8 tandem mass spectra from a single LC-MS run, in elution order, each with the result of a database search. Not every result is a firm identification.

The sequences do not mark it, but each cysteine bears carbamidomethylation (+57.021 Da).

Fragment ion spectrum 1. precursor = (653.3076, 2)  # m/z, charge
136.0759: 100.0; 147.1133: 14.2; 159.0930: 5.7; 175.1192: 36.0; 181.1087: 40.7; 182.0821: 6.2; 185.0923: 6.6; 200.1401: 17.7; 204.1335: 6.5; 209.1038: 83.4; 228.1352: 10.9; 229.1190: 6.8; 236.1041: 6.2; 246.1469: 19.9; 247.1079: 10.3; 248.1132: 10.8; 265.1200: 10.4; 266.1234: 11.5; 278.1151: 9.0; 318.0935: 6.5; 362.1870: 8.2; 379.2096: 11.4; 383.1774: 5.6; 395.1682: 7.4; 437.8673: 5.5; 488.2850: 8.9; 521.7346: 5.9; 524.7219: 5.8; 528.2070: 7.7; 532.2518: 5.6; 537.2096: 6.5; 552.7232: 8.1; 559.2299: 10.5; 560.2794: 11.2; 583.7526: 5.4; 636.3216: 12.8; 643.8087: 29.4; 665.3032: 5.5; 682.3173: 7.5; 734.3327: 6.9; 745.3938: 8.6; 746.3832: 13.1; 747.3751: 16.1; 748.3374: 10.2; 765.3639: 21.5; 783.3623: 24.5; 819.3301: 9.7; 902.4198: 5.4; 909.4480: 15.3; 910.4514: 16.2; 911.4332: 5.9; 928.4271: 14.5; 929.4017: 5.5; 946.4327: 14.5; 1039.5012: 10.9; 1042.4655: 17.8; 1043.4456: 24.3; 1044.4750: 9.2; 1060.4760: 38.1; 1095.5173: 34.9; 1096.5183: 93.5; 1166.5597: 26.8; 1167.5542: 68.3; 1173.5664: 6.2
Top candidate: QIHTSDTYNLN
ID confidence: very strong, 99%
Precursor error: +0.7 ppm; Share of listed intensity explained: 32%; Bond coverage: 6 of 10; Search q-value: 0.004
Ion assignments:
136.0759 → immonium Y
1060.4760 → b9
783.3623 → b7
1043.4456 → b9-NH3
765.3639 → b7-H2O
246.1469 → y2
1042.4655 → b9-H2O
946.4327 → b8
928.4271 → b8-H2O
379.2096 → b3
228.1352 → y2-H2O
362.1870 → b3-NH3
682.3173 → b6
229.1190 → y2-NH3
1173.5664 → b10
521.7346 → b9-H2O^2
383.1774 → b7-H2O^2
665.3032 → b6-NH3
929.4017 → b8-NH3

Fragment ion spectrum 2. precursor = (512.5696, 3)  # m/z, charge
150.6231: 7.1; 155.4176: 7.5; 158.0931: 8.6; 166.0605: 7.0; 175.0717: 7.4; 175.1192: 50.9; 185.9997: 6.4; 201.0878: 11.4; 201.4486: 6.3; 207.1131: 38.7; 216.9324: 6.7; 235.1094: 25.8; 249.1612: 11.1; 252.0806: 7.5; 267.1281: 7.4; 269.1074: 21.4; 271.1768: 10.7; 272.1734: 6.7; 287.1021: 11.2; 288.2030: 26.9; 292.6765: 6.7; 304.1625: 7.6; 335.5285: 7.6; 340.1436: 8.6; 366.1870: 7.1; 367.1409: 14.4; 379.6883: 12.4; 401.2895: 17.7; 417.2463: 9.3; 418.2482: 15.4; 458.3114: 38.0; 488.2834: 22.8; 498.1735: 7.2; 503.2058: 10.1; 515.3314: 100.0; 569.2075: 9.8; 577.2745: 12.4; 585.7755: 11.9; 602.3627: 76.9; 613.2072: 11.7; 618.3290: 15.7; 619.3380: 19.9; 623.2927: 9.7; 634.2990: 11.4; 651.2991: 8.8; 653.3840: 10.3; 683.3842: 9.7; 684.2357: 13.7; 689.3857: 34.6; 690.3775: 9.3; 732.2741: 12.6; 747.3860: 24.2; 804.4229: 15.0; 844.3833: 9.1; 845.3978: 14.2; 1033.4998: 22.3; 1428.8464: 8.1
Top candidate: YAMHNDN(+0.98)SSGGLIR
ID confidence: strong, 95%
Precursor error: +2.3 ppm; Share of listed intensity explained: 61%; Bond coverage: 11 of 13; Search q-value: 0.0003
Ion assignments:
515.3314 → y5
602.3627 → y6
175.1192 → y1
207.1131 → a2
458.3114 → y4
689.3857 → y7
288.2030 → y2
235.1094 → b2
1033.4998 → y10
269.1074 → int MH
401.2895 → y3
804.4229 → y8
732.2741 → b6
577.2745 → y11-NH3^2
585.7755 → y11^2
271.1768 → y2-NH3
503.2058 → b4
651.2991 → y12^2
158.0931 → y1-NH3
340.1436 → int AMH
175.0717 → int SS
498.1735 → int MHND
292.6765 → y6-H2O^2

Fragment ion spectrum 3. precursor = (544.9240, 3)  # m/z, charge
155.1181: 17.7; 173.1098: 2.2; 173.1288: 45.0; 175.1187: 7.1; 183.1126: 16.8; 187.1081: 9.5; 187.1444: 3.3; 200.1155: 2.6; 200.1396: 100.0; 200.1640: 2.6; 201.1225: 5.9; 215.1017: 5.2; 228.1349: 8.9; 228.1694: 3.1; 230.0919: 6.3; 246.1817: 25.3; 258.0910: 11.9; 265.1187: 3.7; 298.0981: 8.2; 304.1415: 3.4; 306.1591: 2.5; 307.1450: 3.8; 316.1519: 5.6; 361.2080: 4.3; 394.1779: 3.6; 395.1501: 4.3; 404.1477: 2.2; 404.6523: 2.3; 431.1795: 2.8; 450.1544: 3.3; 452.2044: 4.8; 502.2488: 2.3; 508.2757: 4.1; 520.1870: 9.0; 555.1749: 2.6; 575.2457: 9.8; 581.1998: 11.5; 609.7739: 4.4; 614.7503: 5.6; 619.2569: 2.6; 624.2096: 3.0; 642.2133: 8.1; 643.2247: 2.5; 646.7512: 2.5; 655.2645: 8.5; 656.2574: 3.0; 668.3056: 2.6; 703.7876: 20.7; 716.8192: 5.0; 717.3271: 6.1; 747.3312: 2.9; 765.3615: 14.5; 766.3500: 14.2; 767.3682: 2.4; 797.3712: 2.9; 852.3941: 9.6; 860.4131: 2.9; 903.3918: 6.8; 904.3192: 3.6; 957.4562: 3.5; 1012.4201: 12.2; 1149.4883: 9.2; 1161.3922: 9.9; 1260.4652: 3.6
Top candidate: SIDVTDVHGDSISCK
ID confidence: very strong, 99%
Precursor error: +2.5 ppm; Share of listed intensity explained: 23%; Bond coverage: 7 of 14; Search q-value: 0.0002
Ion assignments:
173.1288 → a2
183.1126 → b2-H2O
766.3500 → y7
903.3918 → y8
717.3271 → y13^2 iso1
201.1225 → b2
316.1519 → b3
716.8192 → y13^2
452.2044 → y8^2
609.7739 → y11^2
307.1450 → y2
394.1779 → y3
431.1795 → int DVTD

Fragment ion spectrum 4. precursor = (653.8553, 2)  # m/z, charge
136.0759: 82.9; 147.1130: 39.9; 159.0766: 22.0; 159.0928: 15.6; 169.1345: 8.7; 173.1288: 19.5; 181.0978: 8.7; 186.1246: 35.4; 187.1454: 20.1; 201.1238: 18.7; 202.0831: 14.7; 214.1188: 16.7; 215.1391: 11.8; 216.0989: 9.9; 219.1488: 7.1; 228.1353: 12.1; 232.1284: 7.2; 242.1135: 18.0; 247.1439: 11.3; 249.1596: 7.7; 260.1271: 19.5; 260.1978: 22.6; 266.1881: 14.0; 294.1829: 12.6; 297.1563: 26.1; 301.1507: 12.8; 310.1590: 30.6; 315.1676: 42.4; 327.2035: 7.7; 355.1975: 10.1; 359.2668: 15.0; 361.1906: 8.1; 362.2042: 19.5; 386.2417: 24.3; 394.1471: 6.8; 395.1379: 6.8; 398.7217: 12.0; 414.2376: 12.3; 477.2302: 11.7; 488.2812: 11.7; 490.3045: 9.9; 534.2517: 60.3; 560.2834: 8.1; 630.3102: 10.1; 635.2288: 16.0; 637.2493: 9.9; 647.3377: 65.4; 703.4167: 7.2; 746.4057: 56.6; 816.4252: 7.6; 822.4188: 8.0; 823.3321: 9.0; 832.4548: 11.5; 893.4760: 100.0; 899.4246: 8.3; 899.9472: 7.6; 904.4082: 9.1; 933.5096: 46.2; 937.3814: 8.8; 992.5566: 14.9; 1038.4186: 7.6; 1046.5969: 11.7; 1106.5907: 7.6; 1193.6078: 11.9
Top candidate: LSNVFVIGDNTK
ID confidence: very strong, 99%
Precursor error: +2.4 ppm; Share of listed intensity explained: 52%; Bond coverage: 10 of 11; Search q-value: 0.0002
Ion assignments:
893.4760 → y8
647.3377 → y6
534.2517 → y5
746.4057 → y7
315.1676 → b3
147.1130 → y1
186.1246 → int NV-CO
297.1563 → b3-H2O
386.2417 → a4
173.1288 → a2
362.2042 → y3
201.1238 → b2
214.1188 → int NV
202.0831 → int SN
301.1507 → int SNV
414.2376 → b4
1193.6078 → y11
477.2302 → y4
247.1439 → int VF
630.3102 → y6-NH3
216.0989 → int NT
361.1906 → int NVF
1106.5907 → y10
219.1488 → int VF-CO

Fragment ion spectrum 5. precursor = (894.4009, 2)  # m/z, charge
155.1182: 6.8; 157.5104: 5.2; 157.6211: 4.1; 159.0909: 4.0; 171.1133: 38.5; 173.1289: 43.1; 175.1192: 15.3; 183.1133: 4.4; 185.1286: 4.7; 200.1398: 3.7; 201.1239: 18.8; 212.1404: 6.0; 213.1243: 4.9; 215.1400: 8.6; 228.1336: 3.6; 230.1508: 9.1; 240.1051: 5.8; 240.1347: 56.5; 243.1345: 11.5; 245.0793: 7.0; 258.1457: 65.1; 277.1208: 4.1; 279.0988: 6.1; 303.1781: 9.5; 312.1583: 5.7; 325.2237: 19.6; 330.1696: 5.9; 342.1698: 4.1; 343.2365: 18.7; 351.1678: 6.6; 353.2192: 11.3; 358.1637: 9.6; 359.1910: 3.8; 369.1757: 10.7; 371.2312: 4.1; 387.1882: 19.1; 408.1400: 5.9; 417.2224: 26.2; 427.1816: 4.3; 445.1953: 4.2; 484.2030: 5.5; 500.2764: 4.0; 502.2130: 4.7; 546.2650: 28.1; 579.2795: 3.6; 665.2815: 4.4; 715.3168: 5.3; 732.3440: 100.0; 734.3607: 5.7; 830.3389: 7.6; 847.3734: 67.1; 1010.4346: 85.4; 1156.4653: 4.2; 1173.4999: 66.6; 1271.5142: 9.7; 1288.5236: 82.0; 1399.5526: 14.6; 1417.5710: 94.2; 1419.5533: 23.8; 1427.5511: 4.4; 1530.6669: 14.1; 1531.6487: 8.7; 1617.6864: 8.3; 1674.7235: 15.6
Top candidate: IGSIEDYYDWENQR
ID confidence: very strong, 99%
Precursor error: +4.1 ppm; Share of listed intensity explained: 86%; Bond coverage: 13 of 13; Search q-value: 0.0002
Ion assignments:
732.3440 → y5
1417.5710 → y10
1010.4346 → y7
1288.5236 → y9
847.3734 → y6
1173.4999 → y8
258.1457 → b3
240.1347 → b3-H2O
173.1289 → int SI-CO
171.1133 → b2
546.2650 → y4
417.2224 → y3
387.1882 → int GSIE
201.1239 → int SI
343.2365 → a4
1674.7235 → y13
175.1192 → y1
1399.5526 → y10-H2O
1530.6669 → y11
243.1345 → int IE
353.2192 → b4-H2O
358.1637 → int IED
303.1781 → y2
230.1508 → a3
215.1400 → int IE-CO
1617.6864 → y12
830.3389 → y6-NH3
245.0793 → int ED
279.0988 → int DY
330.1696 → int SIE
408.1400 → int EDY
312.1583 → int SIE-H2O
715.3168 → y5-NH3
183.1133 → int SI-H2O
1156.4653 → y8-NH3
445.1953 → int SIED
371.2312 → b4
500.2764 → b5
159.0909 → immonium W

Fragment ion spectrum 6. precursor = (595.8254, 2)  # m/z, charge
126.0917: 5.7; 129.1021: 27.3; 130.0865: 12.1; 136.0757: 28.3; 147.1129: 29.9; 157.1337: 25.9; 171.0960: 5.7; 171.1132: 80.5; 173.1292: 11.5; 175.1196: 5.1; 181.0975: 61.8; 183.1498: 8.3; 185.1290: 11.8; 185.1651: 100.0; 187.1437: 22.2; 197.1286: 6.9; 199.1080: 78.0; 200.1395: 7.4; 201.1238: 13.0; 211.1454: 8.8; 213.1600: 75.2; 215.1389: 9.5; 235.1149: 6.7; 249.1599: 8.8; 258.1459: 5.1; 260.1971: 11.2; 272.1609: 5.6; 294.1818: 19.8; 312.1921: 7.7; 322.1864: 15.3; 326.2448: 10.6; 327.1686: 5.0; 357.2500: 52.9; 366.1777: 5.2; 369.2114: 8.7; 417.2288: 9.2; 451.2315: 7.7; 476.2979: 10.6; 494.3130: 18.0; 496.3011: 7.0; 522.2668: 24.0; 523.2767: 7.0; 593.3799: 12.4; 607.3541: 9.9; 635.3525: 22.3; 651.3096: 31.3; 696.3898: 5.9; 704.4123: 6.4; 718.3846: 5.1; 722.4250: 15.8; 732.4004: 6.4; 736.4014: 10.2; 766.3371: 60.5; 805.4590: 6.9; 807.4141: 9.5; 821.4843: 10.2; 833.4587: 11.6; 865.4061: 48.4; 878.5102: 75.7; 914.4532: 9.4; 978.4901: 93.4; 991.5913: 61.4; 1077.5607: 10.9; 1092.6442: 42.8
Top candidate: IVLVDAEEFR
ID confidence: very strong, 98%
Precursor error: +1.6 ppm; Share of listed intensity explained: 32%; Bond coverage: 8 of 9; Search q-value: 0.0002
Ion assignments:
185.1651 → a2
978.4901 → y8
213.1600 → b2
766.3371 → y6
865.4061 → y7
651.3096 → y5
322.1864 → y2
1077.5607 → y9
326.2448 → b3
451.2315 → y3
175.1196 → y1

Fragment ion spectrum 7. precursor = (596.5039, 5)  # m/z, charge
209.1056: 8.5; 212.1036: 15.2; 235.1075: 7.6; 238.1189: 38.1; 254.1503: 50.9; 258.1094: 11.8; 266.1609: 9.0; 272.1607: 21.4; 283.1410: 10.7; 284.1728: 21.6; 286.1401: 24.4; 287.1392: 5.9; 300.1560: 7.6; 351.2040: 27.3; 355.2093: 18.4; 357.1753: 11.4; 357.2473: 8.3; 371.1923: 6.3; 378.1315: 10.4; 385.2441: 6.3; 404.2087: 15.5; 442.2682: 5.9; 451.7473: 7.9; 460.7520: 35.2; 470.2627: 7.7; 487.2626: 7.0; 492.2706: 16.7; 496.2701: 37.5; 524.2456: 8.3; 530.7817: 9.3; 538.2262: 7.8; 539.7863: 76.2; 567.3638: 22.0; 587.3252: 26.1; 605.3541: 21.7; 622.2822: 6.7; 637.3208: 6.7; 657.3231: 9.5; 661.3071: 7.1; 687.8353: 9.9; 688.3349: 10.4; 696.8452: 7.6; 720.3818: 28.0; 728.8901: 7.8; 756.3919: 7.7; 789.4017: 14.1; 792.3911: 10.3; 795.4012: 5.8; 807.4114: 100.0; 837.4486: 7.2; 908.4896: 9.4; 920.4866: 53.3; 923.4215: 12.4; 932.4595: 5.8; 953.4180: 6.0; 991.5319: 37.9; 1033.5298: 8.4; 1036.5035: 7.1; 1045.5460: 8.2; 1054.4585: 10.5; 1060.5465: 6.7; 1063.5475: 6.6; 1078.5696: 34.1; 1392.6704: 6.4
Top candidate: unidentified

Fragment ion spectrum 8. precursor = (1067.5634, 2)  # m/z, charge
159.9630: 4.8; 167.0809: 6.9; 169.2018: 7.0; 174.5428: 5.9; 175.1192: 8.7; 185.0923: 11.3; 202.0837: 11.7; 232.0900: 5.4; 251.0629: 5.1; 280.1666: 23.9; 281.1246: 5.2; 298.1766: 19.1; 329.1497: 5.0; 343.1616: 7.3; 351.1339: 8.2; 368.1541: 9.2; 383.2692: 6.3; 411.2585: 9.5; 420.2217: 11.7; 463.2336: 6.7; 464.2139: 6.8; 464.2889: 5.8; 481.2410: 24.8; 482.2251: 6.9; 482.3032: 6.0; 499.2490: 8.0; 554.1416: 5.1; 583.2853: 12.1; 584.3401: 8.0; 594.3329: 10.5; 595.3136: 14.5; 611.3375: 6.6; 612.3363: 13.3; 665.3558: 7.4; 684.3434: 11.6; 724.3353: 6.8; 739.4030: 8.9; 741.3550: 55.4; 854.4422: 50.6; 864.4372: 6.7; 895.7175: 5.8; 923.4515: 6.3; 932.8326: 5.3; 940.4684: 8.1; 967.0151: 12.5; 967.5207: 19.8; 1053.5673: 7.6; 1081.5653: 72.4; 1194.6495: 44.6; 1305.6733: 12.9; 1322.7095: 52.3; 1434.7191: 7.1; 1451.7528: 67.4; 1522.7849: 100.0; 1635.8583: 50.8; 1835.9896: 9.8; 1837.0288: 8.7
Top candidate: NSPSLLAEQINILGTYSGTR
ID confidence: very strong, 99%
Precursor error: +2.6 ppm; Share of listed intensity explained: 86%; Bond coverage: 14 of 19; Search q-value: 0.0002
Ion assignments:
1522.7849 → y14
1081.5653 → y10
1451.7528 → y13
741.3550 → y7
1322.7095 → y12
1635.8583 → y15
854.4422 → y8
1194.6495 → y11
481.2410 → b5-H2O
280.1666 → int PSL-H2O
967.5207 → y9
298.1766 → int PSL
595.3136 → b6-NH3
612.3363 → b6
1305.6733 → y12-NH3
967.0151 → y18^2
583.2853 → y5
420.2217 → y4
202.0837 → b2
185.0923 → int SP
594.3329 → b6-H2O
1835.9896 → y17
411.2585 → int PSLL
368.1541 → b4-H2O
175.1192 → y1
940.4684 → b9
499.2490 → b5
584.3401 → a6
1053.5673 → b10
665.3558 → b7-H2O
1434.7191 → y13-NH3
167.0809 → int SP-H2O
482.2251 → b5-NH3
724.3353 → y7-NH3
611.3375 → int PSLLAE
923.4515 → b9-NH3
281.1246 → b3-H2O

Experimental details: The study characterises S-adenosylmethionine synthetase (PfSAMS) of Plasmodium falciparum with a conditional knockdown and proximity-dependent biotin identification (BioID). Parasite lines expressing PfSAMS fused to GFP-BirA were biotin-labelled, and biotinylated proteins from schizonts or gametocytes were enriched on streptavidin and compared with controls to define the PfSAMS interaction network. The sample: organism: Plasmodium falciparum; strain: NF54; extract: streptavidin pull-down of biotinylated proteins; method: nanoLC-MS/MS Orbitrap Exploris 480 DDA positive mode. The digest was prepared with trypsin. Frag. method: HCD.